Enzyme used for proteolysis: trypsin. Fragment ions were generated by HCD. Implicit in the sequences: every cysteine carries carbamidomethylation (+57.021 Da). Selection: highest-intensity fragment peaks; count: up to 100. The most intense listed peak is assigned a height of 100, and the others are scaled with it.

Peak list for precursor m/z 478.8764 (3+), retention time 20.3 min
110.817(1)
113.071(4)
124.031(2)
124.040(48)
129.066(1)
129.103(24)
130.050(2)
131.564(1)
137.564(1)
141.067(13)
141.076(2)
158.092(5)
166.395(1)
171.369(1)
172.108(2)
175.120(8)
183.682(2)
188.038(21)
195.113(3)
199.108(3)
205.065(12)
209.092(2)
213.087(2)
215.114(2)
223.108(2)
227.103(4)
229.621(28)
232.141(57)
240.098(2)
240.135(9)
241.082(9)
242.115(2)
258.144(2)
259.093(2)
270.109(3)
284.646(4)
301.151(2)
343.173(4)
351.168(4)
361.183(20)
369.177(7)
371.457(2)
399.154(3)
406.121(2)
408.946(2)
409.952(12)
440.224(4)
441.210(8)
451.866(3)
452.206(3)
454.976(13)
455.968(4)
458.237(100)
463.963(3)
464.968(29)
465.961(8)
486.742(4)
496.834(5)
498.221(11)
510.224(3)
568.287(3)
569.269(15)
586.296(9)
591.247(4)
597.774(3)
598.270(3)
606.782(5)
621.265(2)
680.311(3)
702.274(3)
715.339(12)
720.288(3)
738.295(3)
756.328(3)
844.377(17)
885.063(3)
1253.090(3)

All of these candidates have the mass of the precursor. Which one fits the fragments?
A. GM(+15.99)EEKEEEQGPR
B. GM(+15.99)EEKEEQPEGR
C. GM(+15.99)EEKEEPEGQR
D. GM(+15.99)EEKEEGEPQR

The answer is B, GM(+15.99)EEKEEQPEGR.

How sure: 99%
Peak assignments:
141.067  b2-CH4SO
158.092  y1-NH3
175.120  y1
199.108  int. PE-CO
205.065  b2
209.092  int. PE-H2O
215.114  y2-NH3
227.103  int. PE
229.621  y4(2+)
232.141  y2
240.135  int. EK-H2O
241.082  int. EE-H2O
258.144  int. EK
259.093  int. EE
270.109  b3-CH4SO
284.646  y5-H2O(2+)
343.173  y3-H2O
361.183  y3
399.154  b4-CH4SO
440.224  y4-H2O
441.210  y4-NH3
458.237  y4
486.742  y8(2+)
568.287  y5-H2O
569.269  y5-NH3
586.296  y5
591.247  b5
606.782  y10-H2O(2+)
702.274  b6-H2O
715.339  y6
720.288  b6
844.377  y7